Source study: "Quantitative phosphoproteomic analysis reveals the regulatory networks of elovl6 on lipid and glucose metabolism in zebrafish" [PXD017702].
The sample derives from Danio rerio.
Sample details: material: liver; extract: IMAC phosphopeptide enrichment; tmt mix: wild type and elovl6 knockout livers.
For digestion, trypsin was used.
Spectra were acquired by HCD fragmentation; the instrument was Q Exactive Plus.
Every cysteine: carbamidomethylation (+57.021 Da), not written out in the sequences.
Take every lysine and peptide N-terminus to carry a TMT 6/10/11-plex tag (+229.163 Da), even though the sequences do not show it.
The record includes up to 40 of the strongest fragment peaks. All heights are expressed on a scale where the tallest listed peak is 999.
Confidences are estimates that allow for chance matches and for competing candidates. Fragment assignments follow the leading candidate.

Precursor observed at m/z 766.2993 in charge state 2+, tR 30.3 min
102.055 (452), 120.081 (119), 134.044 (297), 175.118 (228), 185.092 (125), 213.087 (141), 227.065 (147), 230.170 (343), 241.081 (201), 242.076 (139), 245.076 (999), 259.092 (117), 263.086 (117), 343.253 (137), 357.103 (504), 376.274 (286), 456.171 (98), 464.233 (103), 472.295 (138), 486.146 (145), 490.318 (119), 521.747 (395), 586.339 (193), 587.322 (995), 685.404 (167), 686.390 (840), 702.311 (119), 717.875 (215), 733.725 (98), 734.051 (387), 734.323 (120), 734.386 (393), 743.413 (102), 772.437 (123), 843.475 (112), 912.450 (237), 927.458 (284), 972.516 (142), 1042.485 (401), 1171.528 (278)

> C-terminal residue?
Aspartate [D].

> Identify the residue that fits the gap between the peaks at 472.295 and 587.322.
The match is aspartate (D): gap 115.027, residue mass 115.027.

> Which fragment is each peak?
y1 +D 134.044; y2 +E 263.086; b1 +I 343.253; b2 +E 472.295; b3 +D 587.322; b4 +V 686.390; b5 +G 743.413; y2-H2O 245.076; b7-H3PO4 927.458; b8-H3PO4 1042.485; b9-H3PO4 1171.528; internal EE-H2O 241.081; internal EE 259.092; imm(E) 102.055; whole tag 230.170

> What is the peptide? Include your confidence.
IEDVGS[+79.9663]DDEED
Match confidence: 0.99

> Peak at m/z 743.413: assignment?
At m/z 743.413 the ion is b5, which denotes the first 5 residues (IEDVG), charge 1+.

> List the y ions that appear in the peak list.
y1 and y2.

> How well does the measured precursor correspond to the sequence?
The calculated m/z is 766.2980, so the error is +1.8 ppm.